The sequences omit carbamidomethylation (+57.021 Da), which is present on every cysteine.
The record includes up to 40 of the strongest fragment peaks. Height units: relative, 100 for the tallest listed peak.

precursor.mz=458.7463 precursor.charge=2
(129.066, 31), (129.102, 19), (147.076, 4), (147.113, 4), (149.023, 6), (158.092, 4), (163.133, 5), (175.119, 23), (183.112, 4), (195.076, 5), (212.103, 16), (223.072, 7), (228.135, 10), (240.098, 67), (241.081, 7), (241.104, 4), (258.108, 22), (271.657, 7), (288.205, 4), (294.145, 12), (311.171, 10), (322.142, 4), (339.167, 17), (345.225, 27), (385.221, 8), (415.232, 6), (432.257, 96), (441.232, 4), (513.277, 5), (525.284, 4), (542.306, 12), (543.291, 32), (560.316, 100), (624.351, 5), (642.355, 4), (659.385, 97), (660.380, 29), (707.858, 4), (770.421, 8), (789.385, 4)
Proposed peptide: EQVQSGLR (confident)
Chemical formula: C37H65N13O14
Mass error: +0.7 ppm
Share of listed intensity explained: 75%
Cleavages seen: 6 of 7
Protein: Protein CIP2A (CIP2A, Q8TCG1)
Species: Homo sapiens
Precursor neutral mass: 915.478 Da
Residues the ladder does not order: E1-Q2
Labelled peaks: 158.092 -> y1-NH3, 175.119 -> y1, 228.135 -> int. QV, 240.098 -> b2-H2O, 241.081 -> b2-NH3, 258.108 -> b2, 271.657 -> y5-H2O 2+, 288.205 -> y2, 339.167 -> b3-H2O, 345.225 -> y3, 385.221 -> y7-H2O 2+, 415.232 -> y4-NH3, 432.257 -> y4, 542.306 -> y5-H2O, 543.291 -> y5-NH3, 560.316 -> y5, 642.355 -> y6-NH3, 659.385 -> y6, 770.421 -> y7-NH3

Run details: Material from Homo sapiens was analysed. Proteins were digested with trypsin. Acquired on LTQ Orbitrap with HCD.